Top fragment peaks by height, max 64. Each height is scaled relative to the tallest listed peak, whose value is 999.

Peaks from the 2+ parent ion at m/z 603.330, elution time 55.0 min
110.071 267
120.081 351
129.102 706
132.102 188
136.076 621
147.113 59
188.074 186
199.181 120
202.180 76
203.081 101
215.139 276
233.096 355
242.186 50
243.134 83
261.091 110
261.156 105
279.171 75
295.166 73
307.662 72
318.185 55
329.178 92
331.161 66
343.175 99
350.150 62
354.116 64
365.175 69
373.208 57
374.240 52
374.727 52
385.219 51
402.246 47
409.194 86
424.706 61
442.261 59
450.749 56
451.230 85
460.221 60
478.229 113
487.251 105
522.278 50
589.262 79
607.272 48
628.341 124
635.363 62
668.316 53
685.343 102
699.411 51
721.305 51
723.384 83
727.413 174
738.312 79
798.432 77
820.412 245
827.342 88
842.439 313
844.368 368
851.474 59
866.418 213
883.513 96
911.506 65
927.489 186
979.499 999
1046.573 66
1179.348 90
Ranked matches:
1. REVKDVAEFL | good
Matched intensity: 13%
Bonds covered: 5 of 9
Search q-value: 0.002
Protein: Signal recognition particle receptor subunit beta (SRPRB, Q9Y5M8)
Position in protein: 150-159
Species: Homo sapiens
Measured neutral mass: 1204.645 Da
Assignments:
120.08  F immonium
132.10  y1
279.17  y2
385.22  b3
628.34  b5
699.41  a6
727.41  b6
927.49  b8

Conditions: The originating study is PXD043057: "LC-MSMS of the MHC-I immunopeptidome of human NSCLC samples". Species: Homo sapiens. Experimental condition: material: lung tumor tissue; clinical group: non-small cell lung carcinoma; extract: MHC class I immunoprecipitation (W6/32), eluted peptides. The experiment did not involve protease digestion of the sample. Acquisition was done on orbitrap.